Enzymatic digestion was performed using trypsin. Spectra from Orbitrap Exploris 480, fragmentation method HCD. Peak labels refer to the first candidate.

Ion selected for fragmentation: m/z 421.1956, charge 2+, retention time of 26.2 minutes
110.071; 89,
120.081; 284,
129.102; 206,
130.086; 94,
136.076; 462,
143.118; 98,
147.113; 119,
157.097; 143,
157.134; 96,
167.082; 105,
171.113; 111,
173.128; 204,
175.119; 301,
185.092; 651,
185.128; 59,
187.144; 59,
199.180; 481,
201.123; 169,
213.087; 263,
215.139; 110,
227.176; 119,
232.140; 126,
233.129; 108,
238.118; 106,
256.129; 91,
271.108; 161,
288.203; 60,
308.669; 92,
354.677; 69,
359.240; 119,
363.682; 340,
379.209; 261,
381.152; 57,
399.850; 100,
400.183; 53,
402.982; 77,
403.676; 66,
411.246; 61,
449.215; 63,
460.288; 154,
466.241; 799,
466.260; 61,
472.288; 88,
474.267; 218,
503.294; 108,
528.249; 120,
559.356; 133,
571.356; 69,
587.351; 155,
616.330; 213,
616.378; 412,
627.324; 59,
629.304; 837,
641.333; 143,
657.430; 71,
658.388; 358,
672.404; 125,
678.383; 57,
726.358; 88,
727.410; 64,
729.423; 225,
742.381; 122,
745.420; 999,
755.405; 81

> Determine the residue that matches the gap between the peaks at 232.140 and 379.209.
They sit 147.069 apart, and that matches phenylalanine (F) (residue mass 147.068).

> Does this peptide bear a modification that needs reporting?
No, none to report.

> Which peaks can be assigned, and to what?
{"y1": 175.12, "y2": 232.14, "y3": 379.21, "y4": 466.24, "y5": 629.30, "y6": 726.36, "y6++": 363.68, "b2": 213.09, "y4-NH3": 449.22, "y6-H2O++": 354.68, "a2": 185.09, "immonium F": 120.08, "immonium Y": 136.08}

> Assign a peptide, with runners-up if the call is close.
DPYSFGR
Conf.: near certain, 99%
Lower-ranked matches: none